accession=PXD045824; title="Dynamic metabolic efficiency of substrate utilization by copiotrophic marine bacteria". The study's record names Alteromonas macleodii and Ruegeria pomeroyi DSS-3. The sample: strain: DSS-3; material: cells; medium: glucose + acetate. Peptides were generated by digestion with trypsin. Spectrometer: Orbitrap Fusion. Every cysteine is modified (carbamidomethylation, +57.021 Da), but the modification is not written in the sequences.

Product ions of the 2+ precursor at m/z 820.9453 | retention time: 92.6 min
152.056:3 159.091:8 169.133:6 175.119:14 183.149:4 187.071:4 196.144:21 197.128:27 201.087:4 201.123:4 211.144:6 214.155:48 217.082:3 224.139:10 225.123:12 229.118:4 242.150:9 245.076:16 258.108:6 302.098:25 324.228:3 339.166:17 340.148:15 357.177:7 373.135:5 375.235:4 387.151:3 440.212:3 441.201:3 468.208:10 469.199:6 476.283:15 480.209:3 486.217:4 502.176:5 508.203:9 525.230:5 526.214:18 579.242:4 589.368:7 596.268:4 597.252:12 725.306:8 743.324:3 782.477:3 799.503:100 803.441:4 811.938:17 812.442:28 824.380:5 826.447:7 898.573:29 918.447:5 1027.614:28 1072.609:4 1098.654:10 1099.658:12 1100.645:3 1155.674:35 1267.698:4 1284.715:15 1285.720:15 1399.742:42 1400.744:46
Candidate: QIDEGAEVPLITTVR, almost certain
Mods: none | Elemental formula: C71H121N19O25 | Mass error: -1.3 ppm | Bonds covered: 11 of 14 | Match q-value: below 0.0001 | Protein's organism: Ruegeria pomeroyi | Neutral mass: 1639.876 Da
Annotation:
175.119 → y1
375.235 → y3
476.283 → y4
589.368 → y5
799.503 → y7
898.573 → y8
1027.614 → y9
1098.654 → y10
1155.674 → y11
1284.715 → y12
1399.742 → y13
242.150 → b2
357.177 → b3
486.217 → b4
743.324 → b7
782.477 → y7-NH3
1267.698 → y12-NH3
224.139 → b2-H2O
225.123 → b2-NH3
339.166 → b3-H2O
340.148 → b3-NH3
468.208 → b4-H2O
525.230 → b5-H2O
526.214 → b5-NH3
596.268 → b6-H2O
597.252 → b6-NH3
725.306 → b7-H2O
824.380 → b8-H2O
214.155 → a2
811.938 → precursor-H2O 2+
169.133 → int. VP-CO
183.149 → int. PL-CO
187.071 → int. EG
197.128 → int. VP
201.087 → int. AE
201.123 → int. TV
211.144 → int. PL
217.082 → int. DE-CO
229.118 → int. ID
245.076 → int. DE
258.108 → int. EGA
302.098 → int. DEG
324.228 → int. PLI
373.135 → int. DEGA
387.151 → int. EGAE
812.442 → precursor-H2O 2+ 13C
1099.658 → y10 13C
1285.720 → y12 13C
1400.744 → y13 13C